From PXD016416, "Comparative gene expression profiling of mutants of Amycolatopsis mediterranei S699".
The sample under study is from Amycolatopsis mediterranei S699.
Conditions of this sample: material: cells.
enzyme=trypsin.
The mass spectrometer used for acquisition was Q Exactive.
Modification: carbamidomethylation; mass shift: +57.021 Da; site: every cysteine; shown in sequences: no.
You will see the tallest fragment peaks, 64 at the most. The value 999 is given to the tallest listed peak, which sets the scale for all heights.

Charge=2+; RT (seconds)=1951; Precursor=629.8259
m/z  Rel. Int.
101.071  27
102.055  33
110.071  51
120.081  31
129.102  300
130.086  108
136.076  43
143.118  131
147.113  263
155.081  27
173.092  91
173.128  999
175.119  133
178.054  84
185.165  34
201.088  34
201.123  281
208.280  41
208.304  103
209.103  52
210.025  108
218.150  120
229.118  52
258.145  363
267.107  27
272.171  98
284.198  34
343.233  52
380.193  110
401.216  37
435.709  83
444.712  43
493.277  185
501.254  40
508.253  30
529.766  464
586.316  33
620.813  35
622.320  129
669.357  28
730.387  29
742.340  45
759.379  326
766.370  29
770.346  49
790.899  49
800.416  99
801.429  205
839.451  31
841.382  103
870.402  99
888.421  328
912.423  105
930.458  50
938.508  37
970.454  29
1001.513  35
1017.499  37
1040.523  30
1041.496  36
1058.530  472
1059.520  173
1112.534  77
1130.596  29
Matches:
- SIGIEHEGFAAK (confidence 0.99)
Formula: C56H87N15O18 | Precursor mass error: +1.5 ppm | Matched intensity: 70% | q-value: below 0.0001 | Protein match: N-acetylmuramoyl-L-alanine amidase (RAM_03850, A0A9R0NRJ0) | Location: 325-336 | Neutral mass: 1257.637 Da | Residues whose order the peaks leave open: G8-F9
Matched peaks: 147.11 -> y1, 218.15 -> y2, 493.28 -> y5, 622.32 -> y6, 759.38 -> y7, 380.19 -> y7++, 888.42 -> y8, 444.71 -> y8++, 1001.51 -> y9, 501.25 -> y9++, 1058.53 -> y10, 529.77 -> y10++, 586.32 -> y11++, 201.12 -> b2, 258.15 -> b3, 766.37 -> b7, 970.45 -> b9, 1041.50 -> b10, 1112.53 -> b11, 129.10 -> y1-H2O, 130.09 -> y1-NH3, 742.34 -> y7-NH3, 870.40 -> y8-H2O, 435.71 -> y8-H2O++, 1040.52 -> y10-H2O, 173.13 -> a2, 620.81 -> prec-H2O++, 267.11 -> EH internal, 284.20 -> IGI internal, 102.06 -> immonium E, 110.07 -> immonium H, 120.08 -> immonium F